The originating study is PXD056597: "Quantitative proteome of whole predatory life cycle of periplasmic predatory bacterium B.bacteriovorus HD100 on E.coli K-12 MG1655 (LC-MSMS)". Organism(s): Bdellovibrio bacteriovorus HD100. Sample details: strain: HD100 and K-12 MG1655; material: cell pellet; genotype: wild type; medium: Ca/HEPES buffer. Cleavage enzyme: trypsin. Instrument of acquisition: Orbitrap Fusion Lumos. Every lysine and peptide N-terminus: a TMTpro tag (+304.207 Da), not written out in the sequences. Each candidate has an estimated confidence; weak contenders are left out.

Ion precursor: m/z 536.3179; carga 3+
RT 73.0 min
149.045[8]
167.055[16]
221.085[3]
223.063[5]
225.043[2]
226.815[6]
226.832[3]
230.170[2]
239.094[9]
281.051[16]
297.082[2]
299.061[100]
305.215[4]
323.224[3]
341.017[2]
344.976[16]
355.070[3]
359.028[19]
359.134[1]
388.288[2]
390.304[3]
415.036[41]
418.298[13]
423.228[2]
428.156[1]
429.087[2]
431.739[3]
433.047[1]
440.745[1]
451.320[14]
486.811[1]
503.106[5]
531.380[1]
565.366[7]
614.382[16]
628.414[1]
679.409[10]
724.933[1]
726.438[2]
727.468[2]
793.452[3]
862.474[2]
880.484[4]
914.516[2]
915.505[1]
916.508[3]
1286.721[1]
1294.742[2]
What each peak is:
ion	m/z
intact tag	305.215
a1	390.304
b1	418.298
y1	451.320
b2	565.366
y2	614.382
b3	679.409
y3	727.468
b4	793.452
b5-H2O	862.474
b5	880.484
Candidate: IFNNSLYK
Match confidence: high, 99%
Mods: only the fixed ones
Precursor mass error: -3.5 ppm
Share of listed intensity explained: 21%
Backbone bonds with an ion: 7 of 7
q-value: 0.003
From protein: arsenite-transporting ATPase (Bd3762, Q6MH03)
Position in protein: 101-108
Species: Bdellovibrio bacteriovorus
Order not fixed by the main ion series: none